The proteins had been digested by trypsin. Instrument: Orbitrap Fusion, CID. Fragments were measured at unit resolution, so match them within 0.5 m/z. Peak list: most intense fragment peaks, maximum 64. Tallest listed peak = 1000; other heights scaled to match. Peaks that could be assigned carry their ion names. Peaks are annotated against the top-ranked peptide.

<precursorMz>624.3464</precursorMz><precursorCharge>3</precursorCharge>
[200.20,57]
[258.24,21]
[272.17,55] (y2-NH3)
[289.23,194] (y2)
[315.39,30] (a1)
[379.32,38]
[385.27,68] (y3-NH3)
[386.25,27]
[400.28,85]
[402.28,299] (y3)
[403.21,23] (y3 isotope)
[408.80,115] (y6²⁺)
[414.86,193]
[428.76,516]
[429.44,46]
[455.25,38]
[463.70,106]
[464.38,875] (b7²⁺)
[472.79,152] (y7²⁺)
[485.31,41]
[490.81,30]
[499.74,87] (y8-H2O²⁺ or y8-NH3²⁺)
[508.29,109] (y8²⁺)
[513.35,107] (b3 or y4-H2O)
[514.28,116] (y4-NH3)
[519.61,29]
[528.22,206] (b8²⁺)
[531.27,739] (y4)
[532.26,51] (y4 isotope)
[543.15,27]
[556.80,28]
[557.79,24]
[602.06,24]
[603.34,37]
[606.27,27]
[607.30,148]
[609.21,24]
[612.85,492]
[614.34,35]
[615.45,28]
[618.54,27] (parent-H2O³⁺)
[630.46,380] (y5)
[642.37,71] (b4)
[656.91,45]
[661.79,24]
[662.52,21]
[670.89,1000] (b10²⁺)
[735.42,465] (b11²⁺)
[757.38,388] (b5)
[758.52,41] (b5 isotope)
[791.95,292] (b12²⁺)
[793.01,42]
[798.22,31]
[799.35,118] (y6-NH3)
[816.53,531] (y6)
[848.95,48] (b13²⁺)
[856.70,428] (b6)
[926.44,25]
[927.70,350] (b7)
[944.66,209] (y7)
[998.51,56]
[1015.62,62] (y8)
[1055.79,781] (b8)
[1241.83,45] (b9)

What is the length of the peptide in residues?
It has 14 residues.

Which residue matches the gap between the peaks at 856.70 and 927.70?
A gap of 71.00 fits alanine (A), residue mass 71.04.

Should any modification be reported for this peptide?
Yes. Modification entry: a TMT 6/10/11-plex tag on the N-terminus.

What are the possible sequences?
1. [TMT6plex]-LAVEDVAQWVELNR, 99%

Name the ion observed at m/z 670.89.
m/z 670.89 is due to b10²⁺, that is, the first 10 residues (LAVEDVAQWV), charge 2+.

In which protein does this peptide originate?
protein disulfide-isomerase (PAPYR_2003, A0ABQ8UVN5), residues 214 to 227.

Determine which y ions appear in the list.
y2, y3, y4, y5, y6, y7 and y8.